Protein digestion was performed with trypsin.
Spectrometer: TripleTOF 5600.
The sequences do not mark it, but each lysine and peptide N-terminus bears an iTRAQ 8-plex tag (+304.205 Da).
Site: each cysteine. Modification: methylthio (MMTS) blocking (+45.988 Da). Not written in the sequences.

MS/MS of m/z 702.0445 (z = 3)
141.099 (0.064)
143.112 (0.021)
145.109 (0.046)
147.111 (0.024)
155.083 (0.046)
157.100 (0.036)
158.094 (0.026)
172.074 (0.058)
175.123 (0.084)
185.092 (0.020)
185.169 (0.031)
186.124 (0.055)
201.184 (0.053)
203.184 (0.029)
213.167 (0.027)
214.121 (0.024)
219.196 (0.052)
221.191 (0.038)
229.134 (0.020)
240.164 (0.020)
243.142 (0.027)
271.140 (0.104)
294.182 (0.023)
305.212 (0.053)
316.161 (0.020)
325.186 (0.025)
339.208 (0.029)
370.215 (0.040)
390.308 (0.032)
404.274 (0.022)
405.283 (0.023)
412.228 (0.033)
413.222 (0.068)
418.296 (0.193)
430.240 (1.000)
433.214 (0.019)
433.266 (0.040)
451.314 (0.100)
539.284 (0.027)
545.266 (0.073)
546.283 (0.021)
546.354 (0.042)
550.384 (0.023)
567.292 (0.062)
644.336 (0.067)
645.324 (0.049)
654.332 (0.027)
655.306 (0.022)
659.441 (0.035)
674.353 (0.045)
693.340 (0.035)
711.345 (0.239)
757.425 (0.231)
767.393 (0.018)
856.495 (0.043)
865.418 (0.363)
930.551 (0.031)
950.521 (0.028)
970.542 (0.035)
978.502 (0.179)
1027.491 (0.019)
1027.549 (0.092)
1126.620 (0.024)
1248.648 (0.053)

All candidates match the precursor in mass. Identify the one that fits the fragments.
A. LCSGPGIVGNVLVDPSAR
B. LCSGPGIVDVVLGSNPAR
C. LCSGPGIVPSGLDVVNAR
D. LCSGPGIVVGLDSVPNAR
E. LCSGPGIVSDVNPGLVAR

Answer: A

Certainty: firm, 99%
Marked peaks: int. GP = 155.083 | y1-NH3 = 158.094 | int. PS = 185.092 | int. VGN = 271.140 | cleaved tag = 305.212 | y3-NH3 = 316.161 | int. GPGI = 325.186 | y4-H2O = 412.228 | b1 = 418.296 | y4 = 430.240 | y5 = 545.266 | b2 = 567.292 | y6 = 644.336 | b3 = 654.332 | b4-H2O = 693.340 | b4 = 711.345 | y7 = 757.425 | y8 = 856.495 | b6 = 865.418 | y9 = 970.542 | b7 = 978.502 | y10 = 1027.549 | y11 = 1126.620 | b10 = 1248.648